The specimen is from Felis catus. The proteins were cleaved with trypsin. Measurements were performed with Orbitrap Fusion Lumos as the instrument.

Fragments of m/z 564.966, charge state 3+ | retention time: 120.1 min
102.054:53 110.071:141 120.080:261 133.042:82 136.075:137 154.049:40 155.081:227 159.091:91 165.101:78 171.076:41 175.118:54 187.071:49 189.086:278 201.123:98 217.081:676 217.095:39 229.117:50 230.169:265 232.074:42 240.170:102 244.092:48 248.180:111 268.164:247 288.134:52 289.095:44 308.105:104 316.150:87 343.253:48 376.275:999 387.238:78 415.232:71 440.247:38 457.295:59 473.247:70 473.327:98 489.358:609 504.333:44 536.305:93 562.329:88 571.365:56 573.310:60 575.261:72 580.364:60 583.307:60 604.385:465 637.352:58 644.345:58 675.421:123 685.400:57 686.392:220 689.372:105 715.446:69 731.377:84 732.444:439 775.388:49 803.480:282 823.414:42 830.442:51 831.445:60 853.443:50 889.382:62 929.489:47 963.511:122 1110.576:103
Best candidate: SEVPGIFC(+57.02)AGADLK(+229.16)
Probability correct: 0.99
Theoretical neutral mass: 1691.8755 Da | Explained intensity: 70% | Cleavages seen: 10 of 13 | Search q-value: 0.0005 | Observed mass: 1691.876 Da | Residues the ladder does not order: S1-E2, P4-I6
Ion assignments:
102.054 53 immonium E
110.071 141 ?
120.080 261 immonium F
133.042 82 immonium C(cam)
136.075 137 ?
154.049 40 ?
155.081 227 int PG
159.091 91 ?
165.101 78 ?
171.076 41 ?
175.118 54 ?
187.071 49 int AD
189.086 278 a2
201.123 98 int EV-CO
217.081 676 b2
217.095 39 ?
229.117 50 int EV
230.169 265 tag ion
232.074 42 int C(+57.02)A
240.170 102 ?
244.092 48 int GAD
248.180 111 ?
268.164 247 int PGI
288.134 52 ?
289.095 44 int C(+57.02)AG
308.105 104 int FC(+57.02)
316.150 87 b3
343.253 48 ?
376.275 999 y1
387.238 78 ?
415.232 71 int PGIF
440.247 38 ?
457.295 59 ?
473.247 70 ?
473.327 98 ?
489.358 609 y2
504.333 44 ?
536.305 93 ?
562.329 88 ?
571.365 56 ?
573.310 60 ?
575.261 72 int PGIFC(+57.02)
580.364 60 ?
583.307 60 b6
604.385 465 y3
637.352 58 ?
644.345 58 ?
675.421 123 y4
685.400 57 ?
686.392 220 ?
689.372 105 y11(2+)
715.446 69 ?
731.377 84 ?
732.444 439 y5
775.388 49 ?
803.480 282 y6
823.414 42 ?
830.442 51 ?
831.445 60 ?
853.443 50 ?
889.382 62 ?
929.489 47 ?
963.511 122 y7
1110.576 103 y8